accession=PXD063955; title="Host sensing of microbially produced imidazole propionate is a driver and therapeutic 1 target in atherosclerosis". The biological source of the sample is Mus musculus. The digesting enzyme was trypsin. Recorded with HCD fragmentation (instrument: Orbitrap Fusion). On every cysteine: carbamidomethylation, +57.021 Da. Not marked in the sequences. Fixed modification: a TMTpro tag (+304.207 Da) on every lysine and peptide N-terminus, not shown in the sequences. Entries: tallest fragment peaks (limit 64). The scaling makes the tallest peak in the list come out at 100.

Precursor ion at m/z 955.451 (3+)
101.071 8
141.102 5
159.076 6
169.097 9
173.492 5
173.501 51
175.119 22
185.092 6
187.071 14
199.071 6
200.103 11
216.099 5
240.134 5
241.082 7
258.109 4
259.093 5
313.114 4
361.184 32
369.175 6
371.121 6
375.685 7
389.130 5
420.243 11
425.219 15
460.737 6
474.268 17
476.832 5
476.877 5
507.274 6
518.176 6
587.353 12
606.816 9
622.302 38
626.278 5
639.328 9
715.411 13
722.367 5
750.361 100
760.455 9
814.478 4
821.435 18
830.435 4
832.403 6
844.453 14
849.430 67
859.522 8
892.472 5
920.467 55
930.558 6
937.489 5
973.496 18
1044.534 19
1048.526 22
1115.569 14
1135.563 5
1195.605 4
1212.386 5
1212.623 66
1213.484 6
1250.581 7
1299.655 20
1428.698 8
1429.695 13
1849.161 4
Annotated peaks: 175.119 y1, 361.184 y3, 474.268 y4, 587.353 y5, 715.411 y6, 844.453 y7, 973.496 y8, 1044.534 y9, 1115.569 y10, 1212.623 y11, 606.816 y11²⁺, 1299.655 y12, 1428.698 y13, 420.243 b1, 507.274 b2, 622.302 b3, 750.361 b4, 849.430 b5, 920.467 b6, 1048.526 b7, 1135.563 b8, 1250.581 b9, 1195.605 y11-NH3, 832.403 b5-NH3, 722.367 a4, 821.435 a5, 892.472 a6, 141.102 int(PA-CO), 159.076 int(GE-CO), 169.097 int(PA), 185.092 int(SP), 187.071 int(GE), 200.103 int(AQ), 216.099 int(QS), 240.134 int(PAA), 241.082 int(EE-H2O), 258.109 int(EQ), 259.093 int(EE), 369.175 int(PAAE), 389.130 int(SDGE), 626.278 int(PAAEEQ), 101.071 immonium Q, 1429.695 y13 iso1
Ranking:
1. DSDQVAQSDGEESPAAEEQLLGER, 99%
Modifications: only the fixed ones
Formula: C110[13C]7H187N31[15N]2O50
Theoretical neutral mass: 2863.3280 Da
Bonds covered: 21 of 23
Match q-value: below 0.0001
Species: Mus musculus
Neutral mass: 2863.331 Da